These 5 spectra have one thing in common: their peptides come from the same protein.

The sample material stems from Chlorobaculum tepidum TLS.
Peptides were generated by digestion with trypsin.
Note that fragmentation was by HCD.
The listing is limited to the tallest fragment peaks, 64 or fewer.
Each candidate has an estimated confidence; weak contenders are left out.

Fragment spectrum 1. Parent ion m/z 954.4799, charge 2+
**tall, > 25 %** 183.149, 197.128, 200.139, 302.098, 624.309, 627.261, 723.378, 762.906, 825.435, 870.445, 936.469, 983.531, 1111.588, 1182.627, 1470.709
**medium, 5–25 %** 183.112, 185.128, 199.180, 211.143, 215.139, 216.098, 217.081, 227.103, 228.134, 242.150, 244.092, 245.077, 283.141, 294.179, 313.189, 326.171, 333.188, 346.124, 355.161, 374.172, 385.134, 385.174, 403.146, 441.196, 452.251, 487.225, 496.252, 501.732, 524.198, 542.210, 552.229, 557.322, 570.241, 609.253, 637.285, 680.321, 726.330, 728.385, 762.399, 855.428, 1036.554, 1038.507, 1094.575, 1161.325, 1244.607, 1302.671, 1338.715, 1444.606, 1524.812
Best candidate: [-17.0265]-QLTDEGVAQLFVQYGTR
Probability correct: 99%
Other possibilities: none close
Matched peaks:
  197.128 a2
  228.134 int GVA
  302.098 int DEG
  313.189 int AQL
  326.171 b3
  333.188 y3
  346.124 int TDE
  403.146 int TDEG
  441.196 b4
  496.252 y4
  552.229 b5-H2O
  570.241 b5
  609.253 b6-H2O
  624.309 y5
  627.261 b6
  723.378 y6
  726.330 b7
  870.445 y7
  983.531 y8
  1038.507 b10
  1111.588 y9
  1182.627 y10
  1338.715 y12

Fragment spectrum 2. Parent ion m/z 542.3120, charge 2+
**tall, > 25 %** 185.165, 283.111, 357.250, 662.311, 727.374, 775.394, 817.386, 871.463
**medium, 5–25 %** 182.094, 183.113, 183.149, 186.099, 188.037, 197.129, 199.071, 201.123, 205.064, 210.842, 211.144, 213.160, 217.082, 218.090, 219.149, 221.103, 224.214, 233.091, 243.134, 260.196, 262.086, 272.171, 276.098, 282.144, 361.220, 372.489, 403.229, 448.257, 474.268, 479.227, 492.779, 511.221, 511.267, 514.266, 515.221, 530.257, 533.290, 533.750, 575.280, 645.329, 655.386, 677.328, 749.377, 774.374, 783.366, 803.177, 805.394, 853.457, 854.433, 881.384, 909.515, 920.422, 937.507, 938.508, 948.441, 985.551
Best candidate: VLENRDPLK
Probability correct: 99%
Other possibilities: none close
Matched peaks:
  185.165 a2
  213.160 b2
  260.196 y2
  357.250 y3
  492.779 y8²⁺
  515.221 int ENRD
  727.374 b6
  853.457 y7-H2O
  854.433 y7-NH3
  871.463 y7
  909.515 a8
  937.507 b8
  938.508 b8+i
Likely co-fragmented peptide: GM[+15.9949]GM[+15.9949]FEEPR (2+), giving b2 205.064, b3 262.086, y2 272.171, y4 530.257, y5 677.328, y7 881.384

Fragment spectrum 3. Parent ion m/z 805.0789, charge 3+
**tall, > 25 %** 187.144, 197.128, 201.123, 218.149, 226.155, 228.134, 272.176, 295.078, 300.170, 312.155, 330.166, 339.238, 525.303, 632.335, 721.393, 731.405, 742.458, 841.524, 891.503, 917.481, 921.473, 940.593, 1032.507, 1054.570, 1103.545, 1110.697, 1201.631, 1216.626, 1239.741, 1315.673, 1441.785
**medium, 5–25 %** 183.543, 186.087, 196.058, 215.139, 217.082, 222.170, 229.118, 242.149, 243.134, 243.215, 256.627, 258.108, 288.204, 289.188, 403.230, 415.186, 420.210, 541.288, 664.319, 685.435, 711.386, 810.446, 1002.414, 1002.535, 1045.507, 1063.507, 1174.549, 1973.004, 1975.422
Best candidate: LTDIEGIDDPKLADWVGTANAAK
Probability correct: 99%
Other possibilities: none close
Matched peaks:
  187.144 a2
  197.128 b2-H2O
  201.123 y2-NH3
  215.139 b2
  218.149 y2
  289.188 y3
  312.155 b3-H2O
  330.166 b3
  339.238 int PKL
  403.230 y4
  415.186 int DIEG
  525.303 int PKLAD
  632.335 y7
  711.386 int PKLADW
  721.393 y14²⁺
  731.405 y8
  917.481 y9
  921.473 y18²⁺
  1032.507 y10
  1103.545 y11
  1216.626 y12
  1441.785 y14
Likely co-fragmented peptide: M[+15.9949]M[+15.9949]NFYGNFSVLVR (2+), giving b2 295.078, y8 891.503, y9 1054.570, y10 1201.631, y11 1315.673

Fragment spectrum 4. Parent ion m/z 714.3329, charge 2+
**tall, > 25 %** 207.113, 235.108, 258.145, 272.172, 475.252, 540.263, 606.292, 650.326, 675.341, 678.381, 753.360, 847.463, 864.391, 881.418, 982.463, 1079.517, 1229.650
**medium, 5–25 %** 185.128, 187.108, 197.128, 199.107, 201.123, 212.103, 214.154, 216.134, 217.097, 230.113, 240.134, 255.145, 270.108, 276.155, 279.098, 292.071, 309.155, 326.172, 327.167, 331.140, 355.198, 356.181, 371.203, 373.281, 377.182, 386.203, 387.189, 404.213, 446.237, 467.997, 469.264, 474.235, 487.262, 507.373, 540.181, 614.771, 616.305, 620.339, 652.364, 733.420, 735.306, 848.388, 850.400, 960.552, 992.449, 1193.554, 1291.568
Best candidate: FSNPTQFMAQEK
Probability correct: 99%
Other possibilities: none close
Matched peaks:
  199.107 int PT
  207.113 a2
  212.103 int NP
  217.097 b2-H2O
  230.113 int TQ
  235.108 b2
  258.145 y2-H2O
  276.155 y2
  309.155 int PTQ-H2O
  327.167 int PTQ
  331.140 b3-H2O
  377.182 y6²⁺
  386.203 y3-H2O
  387.189 y3-NH3
  404.213 y3
  474.235 int PTQF
  475.252 y4
  540.263 y9²⁺
  606.292 y5
  753.360 y6
  864.391 y7-NH3
  881.418 y7
  982.463 y8
  1079.517 y9
  1193.554 y10

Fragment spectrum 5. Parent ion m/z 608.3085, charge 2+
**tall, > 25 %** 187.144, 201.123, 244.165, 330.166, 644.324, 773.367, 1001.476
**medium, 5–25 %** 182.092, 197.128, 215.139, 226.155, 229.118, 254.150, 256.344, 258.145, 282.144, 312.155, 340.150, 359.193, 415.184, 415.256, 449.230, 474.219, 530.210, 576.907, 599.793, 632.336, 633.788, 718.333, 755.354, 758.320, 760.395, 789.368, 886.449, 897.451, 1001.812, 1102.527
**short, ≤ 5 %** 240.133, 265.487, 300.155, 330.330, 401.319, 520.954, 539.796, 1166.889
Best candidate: LTDIEGIDDPK
Probability correct: 99%
Other possibilities: none close
Matched peaks:
  187.144 a2
  197.128 b2-H2O
  201.123 int DI-CO
  215.139 b2
  226.155 y2-H2O
  229.118 int DI
  244.165 y2
  282.144 int IEG-H2O
  300.155 int IEG
  312.155 b3-H2O
  330.166 b3
  359.193 y3
  415.184 int DIEG
  474.219 y4
  599.793 precursor-NH3²⁺
  644.324 y6
  755.354 y7-H2O
  773.367 y7
  886.449 y8
  1001.476 y9
  1102.527 y10

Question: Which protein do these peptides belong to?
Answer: Peptide chain release factor 3 (prfC, Q8KE72).

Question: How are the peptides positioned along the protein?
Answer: LTDIEGIDDPK (201-211), LTDIEGIDDPKLADWVGTANAAK (201-223), FSNPTQFMAQEK (339-350), VLENRDPLK (397-405), QLTDEGVAQLFVQYGTR (415-431).

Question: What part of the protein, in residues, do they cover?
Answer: They cover 11% of the protein, 61 of its 531 residues.